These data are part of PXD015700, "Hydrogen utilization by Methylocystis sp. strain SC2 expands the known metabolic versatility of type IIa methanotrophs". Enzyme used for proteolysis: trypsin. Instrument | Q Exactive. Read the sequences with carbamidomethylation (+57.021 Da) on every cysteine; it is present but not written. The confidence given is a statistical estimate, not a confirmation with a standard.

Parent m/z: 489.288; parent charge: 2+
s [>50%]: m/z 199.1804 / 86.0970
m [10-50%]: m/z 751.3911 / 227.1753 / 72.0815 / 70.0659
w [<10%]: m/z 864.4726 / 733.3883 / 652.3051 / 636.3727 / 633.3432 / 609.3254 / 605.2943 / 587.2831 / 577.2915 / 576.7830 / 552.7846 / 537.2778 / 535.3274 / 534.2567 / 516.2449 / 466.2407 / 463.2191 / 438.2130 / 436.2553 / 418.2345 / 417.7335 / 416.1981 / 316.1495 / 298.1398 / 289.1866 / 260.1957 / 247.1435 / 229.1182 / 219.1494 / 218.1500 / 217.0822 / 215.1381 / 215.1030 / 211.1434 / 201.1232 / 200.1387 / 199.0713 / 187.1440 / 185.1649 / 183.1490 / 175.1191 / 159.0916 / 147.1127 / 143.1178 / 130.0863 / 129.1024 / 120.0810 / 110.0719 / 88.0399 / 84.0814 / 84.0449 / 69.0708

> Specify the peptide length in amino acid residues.
9 amino acid residues.

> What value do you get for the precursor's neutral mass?
976.561 Da, obtained as 2 × (m/z − 1.00728).

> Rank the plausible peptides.
1. LIDTVFAAK, very high, 99%

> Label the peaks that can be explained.
86.0970 imm L/I; 199.1804 a2; 751.3911 y7; 227.1753 b2; 72.0815 imm V; 120.0810 imm F; 436.2553 y4; 129.1024 y1-H2O; 289.1866 y3; 147.1127 y1; 298.1398 internal DTV-H2O; 636.3727 y6; 218.1500 y2; 84.0814 imm K-NH3; 316.1495 internal DTV; 219.1494 internal VF-CO; 535.3274 y5; 733.3883 y7-H2O; 130.0863 y1-NH3; 201.1232 y2-NH3; 463.2191 internal DTVF; 217.0822 internal DT; 247.1435 internal VF; 88.0399 imm D; 200.1387 y2-H2O; 229.1182 internal ID; 199.0713 internal DT-H2O

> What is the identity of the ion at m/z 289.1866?
m/z 289.1866 corresponds to y3, i.e. the last 3 residues (AAK), charge 1+.

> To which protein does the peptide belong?
Zinc-finger domain-containing protein (EHO51_20030, A0A3G8MCW8, Methylocystis rosea), residues 9 to 17.

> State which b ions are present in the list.
b2.